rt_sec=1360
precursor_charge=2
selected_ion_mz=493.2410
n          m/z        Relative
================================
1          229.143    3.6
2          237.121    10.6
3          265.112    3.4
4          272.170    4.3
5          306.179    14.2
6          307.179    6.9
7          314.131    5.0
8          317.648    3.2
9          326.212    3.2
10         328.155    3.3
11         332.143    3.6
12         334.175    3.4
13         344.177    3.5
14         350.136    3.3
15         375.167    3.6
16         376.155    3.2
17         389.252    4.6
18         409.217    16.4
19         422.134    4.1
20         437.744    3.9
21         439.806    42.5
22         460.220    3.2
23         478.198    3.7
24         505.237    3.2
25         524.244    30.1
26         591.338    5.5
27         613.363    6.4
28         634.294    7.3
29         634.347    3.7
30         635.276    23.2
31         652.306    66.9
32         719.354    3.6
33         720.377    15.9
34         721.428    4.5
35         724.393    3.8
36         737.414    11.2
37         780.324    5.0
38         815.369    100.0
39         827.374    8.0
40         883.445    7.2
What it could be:
1. (+57.02)-IYQDAYR 0.80
Measured neutral mass: 984.467 Da
Peak identities: 409.217 y3 | 524.244 y4 | 652.306 y5 | 815.369 y6 | 334.175 b2 | 634.294 y5-H2O | 635.276 y5-NH3 | 317.648 y5-H2O++ | 306.179 a2 | 350.136 internal-DAY

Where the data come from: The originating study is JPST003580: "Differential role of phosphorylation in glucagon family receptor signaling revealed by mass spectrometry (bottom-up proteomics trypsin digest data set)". Biological source: Homo sapiens. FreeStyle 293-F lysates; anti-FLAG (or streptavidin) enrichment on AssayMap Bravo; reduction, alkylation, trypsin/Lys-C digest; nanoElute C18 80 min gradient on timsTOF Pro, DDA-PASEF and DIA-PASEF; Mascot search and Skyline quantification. The sample: strain: FreeStyle 293-F; material: cells; treatment: GIP (1-42); dose: 1 µM; time: 10 min. The protease used was trypsin.